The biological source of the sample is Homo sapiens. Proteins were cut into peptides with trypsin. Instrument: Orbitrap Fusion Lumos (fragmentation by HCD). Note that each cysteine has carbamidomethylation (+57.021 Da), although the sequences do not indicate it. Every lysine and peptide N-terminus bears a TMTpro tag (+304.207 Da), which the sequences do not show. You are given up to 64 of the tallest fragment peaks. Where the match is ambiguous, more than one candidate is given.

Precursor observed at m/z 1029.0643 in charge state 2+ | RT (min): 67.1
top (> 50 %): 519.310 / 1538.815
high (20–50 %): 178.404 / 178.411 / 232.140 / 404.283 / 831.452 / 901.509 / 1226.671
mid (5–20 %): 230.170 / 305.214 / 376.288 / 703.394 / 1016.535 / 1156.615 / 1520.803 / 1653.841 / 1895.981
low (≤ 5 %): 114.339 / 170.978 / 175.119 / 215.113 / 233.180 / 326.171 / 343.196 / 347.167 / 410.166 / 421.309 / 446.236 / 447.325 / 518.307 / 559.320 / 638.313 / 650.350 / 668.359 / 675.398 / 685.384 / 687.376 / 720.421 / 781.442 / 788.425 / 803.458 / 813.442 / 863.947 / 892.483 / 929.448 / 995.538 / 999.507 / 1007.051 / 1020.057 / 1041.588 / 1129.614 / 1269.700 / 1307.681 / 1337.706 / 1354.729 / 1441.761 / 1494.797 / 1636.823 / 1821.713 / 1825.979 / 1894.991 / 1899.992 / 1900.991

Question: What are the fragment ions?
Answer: 1538.82 -> y14, 519.31 -> b2, 901.51 -> y8, 232.14 -> y2, 1226.67 -> y11, 404.28 -> b1, 831.45 -> b5, 1653.84 -> y15, 376.29 -> a1, 1156.62 -> b8, 305.21 -> cleaved tag, 1016.54 -> y9, 703.39 -> b4, 1520.80 -> y14-18, 788.43 -> y7, 803.46 -> a5, 347.17 -> y3, 175.12 -> y1, 1020.06 -> p-18^2, 1337.71 -> y12-17, 326.17 -> PID internal, 1041.59 -> b7, 559.32 -> y5, 813.44 -> b5-18, 446.24 -> y4, 1269.70 -> b9, 1354.73 -> y12, 687.38 -> y6, 638.31 -> PSQPID internal, 1441.76 -> y13, 675.40 -> a4, 999.51 -> y9-17, 1825.98 -> b14, 1129.61 -> y10, 685.38 -> b4-18, 343.20 -> LTQ internal, 215.11 -> y2-17, 1636.82 -> y15-17, 668.36 -> PIDLTQ internal

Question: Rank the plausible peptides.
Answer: VDPSQPIDLTQLVN[+0.9840]GR
Match probability: 0.99

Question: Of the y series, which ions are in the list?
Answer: y1, y2, y3, y4, y5, y6, y7, y8, y9, y10, y11, y12, y13, y14 and y15.

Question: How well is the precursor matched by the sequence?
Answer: The mass error is +0.7 ppm, as the calculated m/z is 1029.0635.

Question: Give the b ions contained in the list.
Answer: b1, b2, b4, b5, b7, b8, b9 and b14.

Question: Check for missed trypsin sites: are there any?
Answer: None.